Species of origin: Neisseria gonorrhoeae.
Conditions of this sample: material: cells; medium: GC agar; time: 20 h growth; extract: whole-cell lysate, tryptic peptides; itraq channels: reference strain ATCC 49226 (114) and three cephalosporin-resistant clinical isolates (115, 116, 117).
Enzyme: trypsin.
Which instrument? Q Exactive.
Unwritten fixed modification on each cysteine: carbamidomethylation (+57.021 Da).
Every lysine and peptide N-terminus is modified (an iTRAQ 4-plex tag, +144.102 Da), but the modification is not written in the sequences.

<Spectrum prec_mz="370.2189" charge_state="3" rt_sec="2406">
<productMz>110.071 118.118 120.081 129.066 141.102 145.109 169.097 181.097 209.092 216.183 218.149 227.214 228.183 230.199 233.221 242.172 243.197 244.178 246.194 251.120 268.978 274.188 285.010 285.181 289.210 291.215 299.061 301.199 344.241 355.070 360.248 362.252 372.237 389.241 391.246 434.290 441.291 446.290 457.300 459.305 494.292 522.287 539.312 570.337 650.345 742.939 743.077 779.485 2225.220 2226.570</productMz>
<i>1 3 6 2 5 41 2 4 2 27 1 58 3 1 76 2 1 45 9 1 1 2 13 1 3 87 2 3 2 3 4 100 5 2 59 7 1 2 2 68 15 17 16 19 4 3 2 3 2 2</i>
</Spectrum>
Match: VFMQPAK 99%
Formula: C46[13C]6H85N11[15N]2O11S
Precursor error: -0.5 ppm
Cleavages seen: 6 of 6
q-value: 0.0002
From protein: Small ribosomal subunit protein uS5 (rpsE, Q5F5U4)
Residues: 96-102
Organism: Neisseria gonorrhoeae
Order taken from the database: none
Peak identities:
y1	291.215
y2	362.252
y3	459.305
b1	244.178
b2	391.246
b3	522.287
b4	650.345
y1-NH3	274.188
y2-H2O	344.241
y3-H2O	441.291
y4-NH3	570.337
a1	216.183
a3	494.292
internal PA-CO	141.102
internal PA	169.097
imm. F	120.081
whole tag	145.109